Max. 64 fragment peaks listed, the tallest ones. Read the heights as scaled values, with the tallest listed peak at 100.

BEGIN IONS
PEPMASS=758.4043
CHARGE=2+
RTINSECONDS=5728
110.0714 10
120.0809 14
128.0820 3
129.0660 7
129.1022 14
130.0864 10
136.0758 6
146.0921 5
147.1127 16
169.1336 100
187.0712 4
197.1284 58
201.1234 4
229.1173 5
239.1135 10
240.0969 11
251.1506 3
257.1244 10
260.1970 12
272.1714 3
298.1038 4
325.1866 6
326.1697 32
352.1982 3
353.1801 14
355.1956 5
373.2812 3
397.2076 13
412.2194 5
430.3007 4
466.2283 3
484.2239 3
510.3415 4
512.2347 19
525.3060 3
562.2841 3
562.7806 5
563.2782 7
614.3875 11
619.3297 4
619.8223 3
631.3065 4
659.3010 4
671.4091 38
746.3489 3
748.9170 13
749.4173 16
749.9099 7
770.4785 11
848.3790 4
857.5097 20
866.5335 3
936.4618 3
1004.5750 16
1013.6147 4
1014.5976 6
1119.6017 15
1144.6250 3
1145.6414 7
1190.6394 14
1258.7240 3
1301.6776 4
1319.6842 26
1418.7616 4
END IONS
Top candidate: PVEADFSVGPSGLIK
Estimated probability: 99%
Elemental formula: C69H110N16O22
Calculated monoisotopic mass: 1514.7981 Da
Share of listed intensity explained: 70%
Bonds covered: 13 of 14
Protein match: Vitellogenin (NEMVEDRAFT_v1g205229, A7S177)
Position in protein: 174-188
Species: Nematostella vectensis
Neutral mass: 1514.794 Da
Order taken from the database: P10-S11
Interpreted peaks:
m/z 147.1127: y1+
m/z 260.1970: y2+
m/z 373.2812: y3+
m/z 430.3007: y4+
m/z 614.3875: y6+
m/z 671.4091: y7+
m/z 770.4785: y8+
m/z 857.5097: y9+
m/z 1004.5750: y10+
m/z 1119.6017: y11+
m/z 1190.6394: y12+
m/z 1319.6842: y13+
m/z 1418.7616: y14+
m/z 197.1284: b2+
m/z 326.1697: b3+
m/z 397.2076: b4+
m/z 512.2347: b5+
m/z 659.3010: b6+
m/z 129.1022: y1-H2O+
m/z 130.0864: y1-NH3+
m/z 1301.6776: y13-H2O+
m/z 169.1336: a2+
m/z 631.3065: a6+
m/z 187.0712: int AD
m/z 201.1234: int VE-CO
m/z 229.1173: int VE
m/z 355.1956: int PSGL
m/z 120.0809: imm F

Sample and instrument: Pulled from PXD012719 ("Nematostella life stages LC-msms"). Source species: Nematostella vectensis. The digesting enzyme was trypsin. Fragmentation was carried out by HCD, with Q Exactive as the instrument.